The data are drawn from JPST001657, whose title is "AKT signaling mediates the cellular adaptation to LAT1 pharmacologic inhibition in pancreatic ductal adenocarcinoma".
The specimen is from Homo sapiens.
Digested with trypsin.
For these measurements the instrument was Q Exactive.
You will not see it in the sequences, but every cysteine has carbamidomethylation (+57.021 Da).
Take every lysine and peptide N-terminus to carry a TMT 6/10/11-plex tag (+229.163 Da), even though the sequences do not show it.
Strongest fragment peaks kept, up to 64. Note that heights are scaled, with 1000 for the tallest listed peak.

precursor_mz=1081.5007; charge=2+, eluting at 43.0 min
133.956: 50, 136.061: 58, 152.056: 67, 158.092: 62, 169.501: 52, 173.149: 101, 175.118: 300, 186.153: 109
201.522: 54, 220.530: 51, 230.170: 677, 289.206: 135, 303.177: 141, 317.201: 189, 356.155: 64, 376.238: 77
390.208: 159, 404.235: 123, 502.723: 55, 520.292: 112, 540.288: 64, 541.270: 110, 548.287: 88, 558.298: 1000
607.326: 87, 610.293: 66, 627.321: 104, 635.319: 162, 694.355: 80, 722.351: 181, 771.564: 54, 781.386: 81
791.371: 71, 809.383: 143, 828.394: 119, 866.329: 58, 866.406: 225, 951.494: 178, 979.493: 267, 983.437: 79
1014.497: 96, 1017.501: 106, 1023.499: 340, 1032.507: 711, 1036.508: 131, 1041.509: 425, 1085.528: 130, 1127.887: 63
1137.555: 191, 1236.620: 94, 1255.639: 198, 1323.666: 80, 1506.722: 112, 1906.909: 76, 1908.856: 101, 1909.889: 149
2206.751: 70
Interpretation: SSGSSSSGLGTVSNS[Phospho]PASQR (prob. 99%)
PTMs: phosphorylation on S15 | Elemental formula: C79[13C]4H142N26[15N]O38P | Monoisotopic mass: 2160.9851 Da | Backbone bonds with an ion: 16 of 19 | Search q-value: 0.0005
Fragment matches: 158.092 is y1-NH3; 175.118 is y1; 230.170 is cleaved tag; 289.206 is a1; 303.177 is y2; 317.201 is b1; 376.238 is a2; 390.208 is y3; 404.235 is b2; 520.292 is a4; 540.288 is y5-H2O; 541.270 is y5-NH3; 548.287 is b4; 558.298 is y5; 607.326 is a5; 627.321 is y6-H3PO4; 635.319 is b5; 694.355 is a6; 722.351 is b6; 781.386 is a7; 791.371 is b7-H2O; 809.383 is b7; 828.394 is y8-H3PO4; 866.406 is b8; 951.494 is a9; 979.493 is b9; 1032.507 is precursor-H3PO4^2; 1036.508 is b10; 1085.528 is y11-H3PO4; 1137.555 is b11; 1236.620 is b12; 1255.639 is y13-H3PO4; 1323.666 is b13; 1506.722 is b15-H3PO4